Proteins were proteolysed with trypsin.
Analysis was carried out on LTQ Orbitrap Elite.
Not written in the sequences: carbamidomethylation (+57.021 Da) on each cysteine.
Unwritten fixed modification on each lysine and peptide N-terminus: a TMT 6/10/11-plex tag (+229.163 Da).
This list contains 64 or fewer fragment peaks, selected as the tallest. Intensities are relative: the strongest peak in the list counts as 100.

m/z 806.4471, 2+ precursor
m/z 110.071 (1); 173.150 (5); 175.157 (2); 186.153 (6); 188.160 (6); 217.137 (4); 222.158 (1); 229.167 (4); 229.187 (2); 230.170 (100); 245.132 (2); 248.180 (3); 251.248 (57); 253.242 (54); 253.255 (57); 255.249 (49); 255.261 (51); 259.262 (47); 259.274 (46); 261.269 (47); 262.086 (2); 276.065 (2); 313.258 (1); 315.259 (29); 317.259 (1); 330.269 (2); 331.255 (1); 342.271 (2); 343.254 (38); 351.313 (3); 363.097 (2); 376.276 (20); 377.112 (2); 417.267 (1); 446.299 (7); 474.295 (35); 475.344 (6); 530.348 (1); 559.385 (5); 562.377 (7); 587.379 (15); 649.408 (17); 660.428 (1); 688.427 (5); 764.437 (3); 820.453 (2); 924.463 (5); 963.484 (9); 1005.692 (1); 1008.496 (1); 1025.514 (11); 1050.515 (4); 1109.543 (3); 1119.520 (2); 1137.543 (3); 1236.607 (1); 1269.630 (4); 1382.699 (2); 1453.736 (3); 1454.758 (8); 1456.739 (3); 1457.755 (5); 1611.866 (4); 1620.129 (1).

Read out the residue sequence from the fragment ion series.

Precursor at m/z 806.4471 and 2+, hence neutral mass 1610.880 Da.

The y series goes from the C-terminus, and its starting value is water plus a proton (19.018):
y1 376.276: +357.258 = K(+229.16)
y2 475.344: +99.068 = V
y3 562.377: +87.033 = S
y4 649.408: +87.031 = S
y5 764.437: +115.029 = D
y6 924.463: +160.026 = C(+57.02)
y7 1025.514: +101.051 = T
y9 1269.630: +244.116 = a gap that fits F + P, or L/I + M (order open)
Beyond the last y ion, up to the whole peptide (MH+): 342.26 = L/I with the terminal +229.16

b series, read from the N-terminus, beginning at a proton (1.007):
b1 343.254: +342.247 = L/I with the terminal +229.16
b2 474.295: +131.041 = M
b3 587.379: +113.084 = L/I
b4 688.427: +101.048 = T
b6 963.484: +275.057 = a gap that fits C(+57.02) + D (order open)
b7 1050.515: +87.031 = S
b8 1137.543: +87.028 = S
b9 1236.607: +99.064 = V
From the final b ion to the full peptide (MH+, water subtracted): 357.27 = K(+229.16)

matched_peptide = IMITCDSSVK; calculated_mass = 1610.878 Da. The steps do not tell L from I, so the letters chosen there are not shown by the ladders.

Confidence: 0.99
Peak labels:
230.170	cleaved tag
343.254	b1
474.295	b2
315.259	a1
376.276	y1
649.408	y4
587.379	b3
1025.514	y7
963.484	b6
562.377	y3
446.299	a2
475.344	y2
924.463	y6
559.385	a3
688.427	b4
1269.630	y9
1050.515	b7
1137.543	b8
764.437	y5
377.112	internal TCD
363.097	internal CDS
660.428	a4
1236.607	b9
1008.496	y7-NH3